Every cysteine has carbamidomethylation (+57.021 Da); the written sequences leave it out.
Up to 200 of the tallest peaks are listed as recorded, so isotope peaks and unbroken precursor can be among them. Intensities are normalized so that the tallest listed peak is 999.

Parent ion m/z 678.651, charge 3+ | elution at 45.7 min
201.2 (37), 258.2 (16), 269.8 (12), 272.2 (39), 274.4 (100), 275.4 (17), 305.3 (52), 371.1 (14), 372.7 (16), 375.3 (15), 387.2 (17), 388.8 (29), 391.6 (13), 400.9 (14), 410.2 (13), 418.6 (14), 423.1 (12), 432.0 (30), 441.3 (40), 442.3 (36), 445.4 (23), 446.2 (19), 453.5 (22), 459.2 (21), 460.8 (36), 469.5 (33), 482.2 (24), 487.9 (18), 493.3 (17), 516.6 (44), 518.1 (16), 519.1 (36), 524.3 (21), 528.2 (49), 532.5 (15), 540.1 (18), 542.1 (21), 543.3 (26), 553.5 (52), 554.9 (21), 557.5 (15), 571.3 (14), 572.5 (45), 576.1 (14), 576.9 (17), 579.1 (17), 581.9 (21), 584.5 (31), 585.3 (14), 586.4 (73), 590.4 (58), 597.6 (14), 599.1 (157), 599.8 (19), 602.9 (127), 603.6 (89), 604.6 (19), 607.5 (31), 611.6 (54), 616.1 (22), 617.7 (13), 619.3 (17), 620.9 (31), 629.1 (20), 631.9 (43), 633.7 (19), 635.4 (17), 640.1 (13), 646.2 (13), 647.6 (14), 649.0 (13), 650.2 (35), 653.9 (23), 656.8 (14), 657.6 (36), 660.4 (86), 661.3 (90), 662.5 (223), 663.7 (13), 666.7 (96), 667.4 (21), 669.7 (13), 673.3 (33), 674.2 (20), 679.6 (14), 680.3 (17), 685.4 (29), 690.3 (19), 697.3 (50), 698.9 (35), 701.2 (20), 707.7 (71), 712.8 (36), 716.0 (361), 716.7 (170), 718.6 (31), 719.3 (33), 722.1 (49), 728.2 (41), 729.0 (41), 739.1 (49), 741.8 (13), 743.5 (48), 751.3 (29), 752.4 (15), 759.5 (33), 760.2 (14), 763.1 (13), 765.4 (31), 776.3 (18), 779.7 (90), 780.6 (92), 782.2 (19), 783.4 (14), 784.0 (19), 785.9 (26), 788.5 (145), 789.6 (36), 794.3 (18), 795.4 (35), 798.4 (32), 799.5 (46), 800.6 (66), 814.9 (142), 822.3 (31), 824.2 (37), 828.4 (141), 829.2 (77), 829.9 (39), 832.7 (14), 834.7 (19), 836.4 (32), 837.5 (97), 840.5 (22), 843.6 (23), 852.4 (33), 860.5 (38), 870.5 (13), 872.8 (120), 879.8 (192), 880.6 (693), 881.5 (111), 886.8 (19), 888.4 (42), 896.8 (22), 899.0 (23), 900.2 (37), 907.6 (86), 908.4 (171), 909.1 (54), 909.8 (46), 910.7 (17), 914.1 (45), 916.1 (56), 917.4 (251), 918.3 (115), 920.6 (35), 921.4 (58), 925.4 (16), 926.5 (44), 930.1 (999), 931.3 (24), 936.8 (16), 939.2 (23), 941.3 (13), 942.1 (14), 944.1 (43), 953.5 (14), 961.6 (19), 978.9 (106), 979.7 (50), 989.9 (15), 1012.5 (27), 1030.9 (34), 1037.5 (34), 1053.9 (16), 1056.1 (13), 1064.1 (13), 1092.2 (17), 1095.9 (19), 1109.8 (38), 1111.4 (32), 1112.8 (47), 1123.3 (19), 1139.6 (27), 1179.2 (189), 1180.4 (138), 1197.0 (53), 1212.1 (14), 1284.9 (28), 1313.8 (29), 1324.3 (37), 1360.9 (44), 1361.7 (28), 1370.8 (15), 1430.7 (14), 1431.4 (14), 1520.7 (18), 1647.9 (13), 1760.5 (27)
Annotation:
* 837.5 = y7
* 528.2 = y9^2
* 788.5 = y13^2
* 917.4 = y15^2
* 599.1 = b10^2
* 716.0 = b12^2
* 1760.5 = b15
* 880.6 = b15^2
* 930.1 = b16^2
* 779.7 = y13-18^2
* 872.8 = y14-18^2
* 908.4 = y15-18^2
* 1179.2 = b10-18
* 1180.4 = b10-18+i
First choice: TVAWYDNEMSYASQ[+0.9840]LVR (confidence 95%)
Molecular formula: C90H132N22O30S; Intensity explained: 35%; Backbone bonds with an ion: 7 of 16; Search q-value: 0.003; Source protein: Glyceraldehyde-3-phosphate dehydrogenase (C8U37_105161, A0A2T5IN64); Species: Trichococcus patagoniensis; Observed mass: 2032.931 Da

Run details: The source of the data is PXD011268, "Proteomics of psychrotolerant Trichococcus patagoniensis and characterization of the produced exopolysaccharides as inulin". Source organism: Trichococcus patagoniensis. Experimental condition: strain: DSM 18806T; material: cells; treatment: growth at 30 °C; extract: French press lysate, in-gel tryptic digest; fraction: gel slice c. Protease: trypsin. The peptide ions were fragmented by CID; the mass spectrometer was LTQ Orbitrap. The fragment scans are low resolution (about ±0.5 m/z).